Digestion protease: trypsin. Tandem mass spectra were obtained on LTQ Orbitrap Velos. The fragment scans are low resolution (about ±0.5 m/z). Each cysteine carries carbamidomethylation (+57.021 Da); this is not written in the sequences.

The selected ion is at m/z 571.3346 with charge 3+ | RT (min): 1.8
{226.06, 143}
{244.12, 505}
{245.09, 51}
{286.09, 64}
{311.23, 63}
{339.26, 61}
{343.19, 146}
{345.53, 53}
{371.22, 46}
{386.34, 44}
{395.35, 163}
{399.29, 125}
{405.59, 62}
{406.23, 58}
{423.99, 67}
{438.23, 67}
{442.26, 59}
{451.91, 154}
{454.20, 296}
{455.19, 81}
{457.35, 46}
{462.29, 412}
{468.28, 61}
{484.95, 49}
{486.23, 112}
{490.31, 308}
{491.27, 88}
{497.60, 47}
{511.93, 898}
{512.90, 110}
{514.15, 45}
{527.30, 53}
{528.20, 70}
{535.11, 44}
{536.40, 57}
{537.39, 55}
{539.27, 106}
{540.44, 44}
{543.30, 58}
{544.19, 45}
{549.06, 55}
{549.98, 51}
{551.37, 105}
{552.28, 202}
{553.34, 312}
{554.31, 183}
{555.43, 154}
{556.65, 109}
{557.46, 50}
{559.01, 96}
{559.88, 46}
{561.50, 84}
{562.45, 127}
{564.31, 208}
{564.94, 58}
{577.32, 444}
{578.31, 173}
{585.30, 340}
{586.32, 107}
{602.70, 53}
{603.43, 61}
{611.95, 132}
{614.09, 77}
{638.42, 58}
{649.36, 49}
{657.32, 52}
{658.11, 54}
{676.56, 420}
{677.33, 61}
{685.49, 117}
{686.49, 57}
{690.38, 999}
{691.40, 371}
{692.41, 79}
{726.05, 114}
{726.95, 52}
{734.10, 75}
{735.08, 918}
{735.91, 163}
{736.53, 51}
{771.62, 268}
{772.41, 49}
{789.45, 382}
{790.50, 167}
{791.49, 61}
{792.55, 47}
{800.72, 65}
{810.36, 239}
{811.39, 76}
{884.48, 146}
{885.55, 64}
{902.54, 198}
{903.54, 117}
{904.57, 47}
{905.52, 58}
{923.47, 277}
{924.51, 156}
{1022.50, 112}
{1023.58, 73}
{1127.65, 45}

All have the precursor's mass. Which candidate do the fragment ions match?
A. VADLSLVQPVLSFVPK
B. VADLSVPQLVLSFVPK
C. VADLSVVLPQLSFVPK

Answer: B
b and y ions that find a matching peak: 17 for A, 22 for B and 16 for C.

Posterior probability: 99%
Explained peaks: 226.06 [y2-18] | 244.12 [y2] | 286.09 [b3] | 343.19 [y3] | 395.35 [y7^2] | 399.29 [b4] | 451.91 [y8^2] | 462.29 [b9^2] | 486.23 [b5] | 490.31 [y4] | 491.27 [y4 13C] | 511.93 [b10^2] | 564.31 [y10^2] | 577.32 [y5] | 578.31 [y5 13C] | 585.30 [b6] | 586.32 [b6 13C] | 611.95 [b12^2] | 657.32 [y12^2] | 676.56 [b13-18^2] | 685.49 [b13^2] | 690.38 [y6] | 691.40 [y6 13C] | 726.05 [b14-18^2] | 735.08 [b14^2] | 771.62 [y14^2] | 789.45 [y7] | 790.50 [y7 13C] | 810.36 [b8] | 811.39 [b8 13C] | 884.48 [y8-18] | 902.54 [y8] | 903.54 [y8 13C] | 905.52 [b9-18] | 923.47 [b9] | 924.51 [b9 13C] | 1022.50 [b10] | 1023.58 [b10 13C] | 1127.65 [y10]